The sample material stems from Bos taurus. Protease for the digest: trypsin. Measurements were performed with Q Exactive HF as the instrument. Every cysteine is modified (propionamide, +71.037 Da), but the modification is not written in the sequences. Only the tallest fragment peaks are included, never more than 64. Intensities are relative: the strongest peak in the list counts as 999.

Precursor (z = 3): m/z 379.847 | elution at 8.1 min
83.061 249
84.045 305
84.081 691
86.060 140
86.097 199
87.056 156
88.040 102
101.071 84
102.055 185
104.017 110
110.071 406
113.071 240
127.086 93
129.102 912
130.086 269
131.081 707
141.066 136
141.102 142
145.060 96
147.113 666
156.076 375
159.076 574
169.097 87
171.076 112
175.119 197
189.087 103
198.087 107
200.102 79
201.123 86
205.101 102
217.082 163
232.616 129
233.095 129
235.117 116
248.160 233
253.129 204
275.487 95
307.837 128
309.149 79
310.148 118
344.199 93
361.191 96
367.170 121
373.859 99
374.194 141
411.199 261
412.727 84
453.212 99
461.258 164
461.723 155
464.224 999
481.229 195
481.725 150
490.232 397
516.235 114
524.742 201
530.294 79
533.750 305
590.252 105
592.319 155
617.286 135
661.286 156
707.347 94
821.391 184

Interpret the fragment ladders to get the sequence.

A precursor at m/z 379.847 with charge 3+ means a neutral mass of 1136.519 Da.

y ions, from the C-terminus, starting at water plus a proton (19.018):
y1 156.076: +137.058 = H
y2 253.129: +97.053 = P
y3 310.148: +57.019 = G
y4 367.170: +57.022 = G
y5 464.224: +97.054 = P
y6 592.319: +128.095 = K
y7 707.347: +115.028 = D
y8 821.391: +114.044 = N
From the last y ion up to MH+: 316.14 = a stretch of undetermined residues

These steps get as far as [316.14]NDKPGGPH, leaving the gaps open.

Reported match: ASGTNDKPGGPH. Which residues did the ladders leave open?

ASGT accounts for the 316.14 gap (calc. 316.138).
Whole peptide: calculated 1136.521 Da, measured 1136.519.

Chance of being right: 0.99
Peak labels:
y1 156.076
y2 253.129
y3 310.148
y4 367.170
y5 464.224
y5^2+ 232.616
y6 592.319
y7 707.347
y8 821.391
y8^2+ 411.199
y9^2+ 461.723
y10^2+ 490.232
y11^2+ 533.750
b2 159.076
y2-18 235.117
y9-17^2+ 453.212
y10-18^2+ 481.229
y10-17^2+ 481.725
y11-18^2+ 524.742
b2-18 141.066
b3-18 198.087
a2 131.081
internal SG 145.060
imm. K-17 84.081
imm. N 87.056
imm. D 88.040
imm. H 110.071